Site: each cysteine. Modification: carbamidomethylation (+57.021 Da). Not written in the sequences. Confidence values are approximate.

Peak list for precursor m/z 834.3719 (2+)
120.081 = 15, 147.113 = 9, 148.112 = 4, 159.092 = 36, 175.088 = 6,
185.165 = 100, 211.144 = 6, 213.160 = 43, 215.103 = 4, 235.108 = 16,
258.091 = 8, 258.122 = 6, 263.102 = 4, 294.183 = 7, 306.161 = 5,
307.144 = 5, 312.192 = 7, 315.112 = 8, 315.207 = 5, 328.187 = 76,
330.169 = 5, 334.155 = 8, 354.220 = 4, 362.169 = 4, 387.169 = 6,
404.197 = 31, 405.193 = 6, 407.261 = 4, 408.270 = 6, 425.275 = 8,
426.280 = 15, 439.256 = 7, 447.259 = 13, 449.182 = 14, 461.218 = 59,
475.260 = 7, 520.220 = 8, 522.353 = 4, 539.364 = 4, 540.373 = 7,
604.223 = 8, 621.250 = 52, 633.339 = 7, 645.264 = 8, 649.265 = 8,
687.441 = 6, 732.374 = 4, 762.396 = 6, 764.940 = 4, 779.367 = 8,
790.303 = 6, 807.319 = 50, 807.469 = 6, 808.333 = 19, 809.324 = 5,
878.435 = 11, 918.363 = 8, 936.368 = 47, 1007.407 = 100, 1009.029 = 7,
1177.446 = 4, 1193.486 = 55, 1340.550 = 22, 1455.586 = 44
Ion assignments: y1 +K at 147.113; y2 +C at 307.144; y3 +P at 404.197; y4 +G at 461.218; y5 +C at 621.250; y7 +EW at 936.368; y8 +A at 1007.407; y9 +W at 1193.486; y10 +F at 1340.550; y11 +D at 1455.586; b2 +LV at 213.160; b3 +D at 328.187; b4 +F at 475.260; b6 +WA at 732.374; y3-NH3 at 387.169; y5-NH3 at 604.223; y6-NH3 at 790.303; y7-H2O at 918.363; a2 at 185.165; a4 at 447.259; internal VD at 215.103; internal DF-CO at 235.108; internal PC at 258.091; internal WA at 258.122; internal DF at 263.102; internal FW-CO at 306.161; internal CGP at 315.112; internal FW at 334.155; internal VDF at 362.169; internal FWA at 405.193; internal DFW at 449.182; internal DFWA at 520.220; imm(F) at 120.081; imm(W) at 159.092
Likeliest peptide: LVDFWAEWCGPCK
Conf.: near certain
Mods: only the fixed ones
Elemental formula: C77H106N18O20S2
Error: +1.2 ppm
Explained intensity: 77%
Bond coverage: 10 of 12
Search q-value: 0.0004
Protein: Thioredoxin 1 (trxA, P0AA27)
Order not fixed by the main ion series: L1-V2, E7-W8

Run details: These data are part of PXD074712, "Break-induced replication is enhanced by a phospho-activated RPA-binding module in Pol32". The study's record names Escherichia coli and Saccharomyces cerevisiae. Proteins were digested with trypsin. Spectra were recorded on Orbitrap Exploris 480 using HCD fragmentation.